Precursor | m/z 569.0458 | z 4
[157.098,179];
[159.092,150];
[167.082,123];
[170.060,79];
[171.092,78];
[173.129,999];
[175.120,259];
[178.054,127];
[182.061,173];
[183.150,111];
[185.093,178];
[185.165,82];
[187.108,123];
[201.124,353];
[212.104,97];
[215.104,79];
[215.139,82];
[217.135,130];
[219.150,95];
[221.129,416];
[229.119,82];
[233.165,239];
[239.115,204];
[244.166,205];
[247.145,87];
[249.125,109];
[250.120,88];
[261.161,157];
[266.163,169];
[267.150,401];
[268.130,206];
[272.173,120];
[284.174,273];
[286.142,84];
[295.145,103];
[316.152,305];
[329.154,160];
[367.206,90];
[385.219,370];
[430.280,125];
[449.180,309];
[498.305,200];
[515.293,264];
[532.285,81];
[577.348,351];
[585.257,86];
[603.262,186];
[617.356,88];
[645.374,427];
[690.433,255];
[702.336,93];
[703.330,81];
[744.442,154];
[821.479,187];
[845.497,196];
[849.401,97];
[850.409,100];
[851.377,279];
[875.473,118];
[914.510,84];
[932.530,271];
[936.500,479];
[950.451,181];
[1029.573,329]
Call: TFKTEEDVFFPSTVFITHK
Assignment confidence: 0.99
Calculated monoisotopic mass: 2272.1416 Da; Mass error: +5.5 ppm; Explained intensity: 36%; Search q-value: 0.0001; Protein: Long-chain fatty acid transport protein (fadL, Q1PVJ6); Residues: 93-111; Species: Kuenenia stuttgartiensis; Measured neutral mass: 2272.154 Da; Residues whose order the peaks leave open: T1-F2, K3-D7, H18-K19
Annotated peaks: [(221.129, "a2"), (249.125, "b2"), (266.163, "y2-H2O"), (267.150, "y2-NH3"), (268.130, "int PST-H2O"), (284.174, "y2"), (286.142, "int PST"), (367.206, "y3-H2O"), (385.219, "y3"), (498.305, "y4"), (515.293, "y9++"), (645.374, "y5"), (744.442, "y6"), (845.497, "y7"), (851.377, "b7"), (914.510, "y8-H2O"), (932.530, "y8"), (950.451, "b8"), (1029.573, "y9")]

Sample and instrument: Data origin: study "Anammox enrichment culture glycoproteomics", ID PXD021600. The study's record names Candidatus Kuenenia stuttgartensis and Candidatus Brocadia sapporoensis. Sample details: material: enrichment culture biomass. The peptides result from digestion with trypsin. The mass spectrometer used was Q Exactive, with HCD as the fragmentation method.